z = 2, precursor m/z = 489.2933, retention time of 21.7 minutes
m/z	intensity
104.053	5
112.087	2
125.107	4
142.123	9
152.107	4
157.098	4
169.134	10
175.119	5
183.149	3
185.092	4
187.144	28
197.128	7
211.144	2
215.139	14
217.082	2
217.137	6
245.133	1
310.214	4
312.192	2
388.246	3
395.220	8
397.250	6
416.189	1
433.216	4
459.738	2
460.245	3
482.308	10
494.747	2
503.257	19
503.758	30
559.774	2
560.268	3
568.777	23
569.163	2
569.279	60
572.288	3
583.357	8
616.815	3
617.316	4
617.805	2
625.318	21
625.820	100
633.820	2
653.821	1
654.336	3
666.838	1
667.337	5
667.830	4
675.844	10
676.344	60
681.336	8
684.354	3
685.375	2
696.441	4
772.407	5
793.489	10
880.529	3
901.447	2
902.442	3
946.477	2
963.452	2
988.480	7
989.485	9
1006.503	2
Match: PSPLTPLPR (0.85)
Chemical formula: C45H76N12O12
Monoisotopic mass: 976.5706 Da
Cleavages seen: 6 of 8
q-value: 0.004
Protein match: Lipolytic protein G-D-S-L family (Amuc_0022, B2UL80)
Protein positions: 21-29
Residues whose order the peaks leave open: P6-P8
Peak identities: 112.087 [imm. R-NH3], 157.098 [a2], 175.119 [y1], 185.092 [b2], 388.246 [y7-H2O(2+)], 397.250 [y7(2+)], 482.308 [y4], 583.357 [y5], 696.441 [y6], 793.489 [y7], 880.529 [y8]

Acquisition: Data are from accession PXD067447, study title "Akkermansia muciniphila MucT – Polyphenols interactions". This sample is of Akkermansia muciniphila ATCC BAA-835 origin. Sample conditions: strain: MucT (ATCC BAA-835); material: cells; medium: basal medium; treatment: vehicle control; time: 21 h. Proteins were digested with trypsin. Measured on Orbitrap Exploris 480 (HCD).